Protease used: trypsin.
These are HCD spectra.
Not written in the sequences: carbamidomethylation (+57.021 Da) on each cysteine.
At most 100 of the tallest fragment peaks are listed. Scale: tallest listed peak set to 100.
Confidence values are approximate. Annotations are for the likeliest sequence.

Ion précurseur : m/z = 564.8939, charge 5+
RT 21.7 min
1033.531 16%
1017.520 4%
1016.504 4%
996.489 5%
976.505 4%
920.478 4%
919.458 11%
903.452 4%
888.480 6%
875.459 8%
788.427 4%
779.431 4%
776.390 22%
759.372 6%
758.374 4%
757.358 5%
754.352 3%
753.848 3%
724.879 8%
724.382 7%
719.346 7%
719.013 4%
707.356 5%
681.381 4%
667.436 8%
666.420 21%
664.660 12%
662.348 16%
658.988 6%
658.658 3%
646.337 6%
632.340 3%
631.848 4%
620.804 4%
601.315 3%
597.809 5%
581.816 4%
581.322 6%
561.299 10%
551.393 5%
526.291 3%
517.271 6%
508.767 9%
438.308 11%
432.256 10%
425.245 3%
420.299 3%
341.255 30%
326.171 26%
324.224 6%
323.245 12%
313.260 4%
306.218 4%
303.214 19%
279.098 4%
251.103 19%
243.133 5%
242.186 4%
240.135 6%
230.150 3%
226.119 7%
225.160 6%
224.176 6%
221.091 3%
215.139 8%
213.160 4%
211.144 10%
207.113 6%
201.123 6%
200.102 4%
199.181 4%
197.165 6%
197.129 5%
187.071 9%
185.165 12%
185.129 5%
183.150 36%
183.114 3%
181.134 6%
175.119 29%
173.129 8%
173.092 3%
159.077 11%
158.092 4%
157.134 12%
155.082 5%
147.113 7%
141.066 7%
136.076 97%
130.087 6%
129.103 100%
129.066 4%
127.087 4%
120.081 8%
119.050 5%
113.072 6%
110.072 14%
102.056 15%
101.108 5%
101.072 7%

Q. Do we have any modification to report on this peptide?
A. No, none.

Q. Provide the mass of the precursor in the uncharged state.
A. 2819.433 Da = 5 × (m/z − 1.00728).

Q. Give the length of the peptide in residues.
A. Length: 25 residues.

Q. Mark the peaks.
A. 136.076 imm(Y) | 341.255 b3 | 175.119 y1 | 326.171 y8^3+ | 776.390 y6 | 666.420 b6 | 251.103 DY-CO internal | 303.214 y2 | 1033.531 y9 | 662.348 y5 | 102.056 imm(E) | 185.165 LV-CO internal | 323.245 b3-H2O | 664.660 y18^3+ | 159.077 GT internal | 438.308 b4 | 432.256 y3 | 211.144 b4-NH3^2+ | 561.299 y4 | 187.071 GE internal | 724.879 y13^2+ isotope | 875.459 y7 | 173.129 TV-CO internal | 141.066 GT-H2O internal | 719.346 y19^3+ isotope | 724.382 y13^2+ | 517.271 y9^2+ | 581.322 y10^2+ | 225.160 b2-NH3 | 324.224 b3-NH3 | 201.123 TV internal | 224.176 b2-H2O | 551.393 b5 | 757.358 y20^3+ | 155.082 AT-H2O internal | 197.129 VP internal | 101.108 a1 | 996.489 y18^2+ | 213.160 LV internal | 976.505 y8 | 158.092 y1-NH3 | 719.013 y19^3+ | 758.374 y6-H2O | 903.452 y16^2+ | 242.186 b2 | 279.098 DY internal | 313.260 a3 | 1016.504 y9-NH3 | 788.427 y14^2+ | 420.299 b4-H2O | 221.091 YG internal | 183.114 TV-H2O internal | 230.150 TK internal | 173.092 AT internal

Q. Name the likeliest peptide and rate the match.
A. KLVPLDYGEDDKNATKGTVNTEEKR (confidence 99%)

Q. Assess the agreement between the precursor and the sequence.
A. The calculated m/z is 564.8933, so the error is +1.1 ppm.